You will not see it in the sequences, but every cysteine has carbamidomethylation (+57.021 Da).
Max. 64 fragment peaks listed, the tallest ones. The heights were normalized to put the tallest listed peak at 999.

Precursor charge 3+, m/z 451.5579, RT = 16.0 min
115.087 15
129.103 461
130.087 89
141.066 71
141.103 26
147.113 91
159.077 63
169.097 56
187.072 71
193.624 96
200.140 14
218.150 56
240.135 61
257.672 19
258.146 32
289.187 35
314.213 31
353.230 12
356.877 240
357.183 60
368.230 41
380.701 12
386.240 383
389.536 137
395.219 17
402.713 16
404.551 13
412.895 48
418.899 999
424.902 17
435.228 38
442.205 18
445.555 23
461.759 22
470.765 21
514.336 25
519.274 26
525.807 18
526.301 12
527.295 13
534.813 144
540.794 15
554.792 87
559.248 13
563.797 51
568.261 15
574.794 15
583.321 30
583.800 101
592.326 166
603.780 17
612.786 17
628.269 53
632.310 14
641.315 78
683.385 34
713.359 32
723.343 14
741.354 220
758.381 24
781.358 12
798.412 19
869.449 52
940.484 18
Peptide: ADSRES(+79.97)LKPAAK
Conf.: 95%
Mods: phosphorylation on S6; Monoisotopic mass: 1351.6497 Da; Matched intensity: 81%; Bonds covered: 9 of 11; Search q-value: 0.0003; From protein: Microtubule-associated protein 1B (MAP1B, P46821); Observed mass: 1351.652 Da; Stretches of unproven order: S3-E5
Matched peaks: p-H3PO4+++ at 418.899, y1-H2O at 129.103, y4 at 386.240, b7-H3PO4 at 741.354, y11-H3PO4++ at 592.326, y10-H3PO4++ at 534.813, y10+++ at 389.536, y10++ at 583.800, y4++ at 193.624, y1 at 147.113, y1-NH3 at 130.087, b11-H3PO4++ at 554.792, y11++ at 641.315, b2 at 187.072, a2 at 159.077, internal PAA at 240.135, internal PA at 169.097, y2 at 218.150, b6-H3PO4 at 628.269, b8-H3PO4 at 869.449, y4-H2O at 368.230, b8-H3PO4++ at 435.228, y3 at 289.187, y6++ at 314.213, internal PA-CO at 141.103, b10-H3PO4++ at 519.274, y5 at 514.336, p-H2O+++ at 445.555, y5++ at 257.672, b11++ at 603.780, b10++ at 568.261, y10-H2O++ at 574.794, y2-H2O at 200.140, y11-H2O++ at 632.310, b5 at 559.248

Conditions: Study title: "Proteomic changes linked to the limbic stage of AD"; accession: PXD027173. Sample from Homo sapiens. The sample: material: brain tissue, entorhinal cortex; clinical group: Alzheimer's disease (Braak stage III-IV); extract: Fe(III)-IMAC phosphopeptide enrichment. The digesting enzyme was trypsin. Run on Q Exactive HF, fragmented with HCD.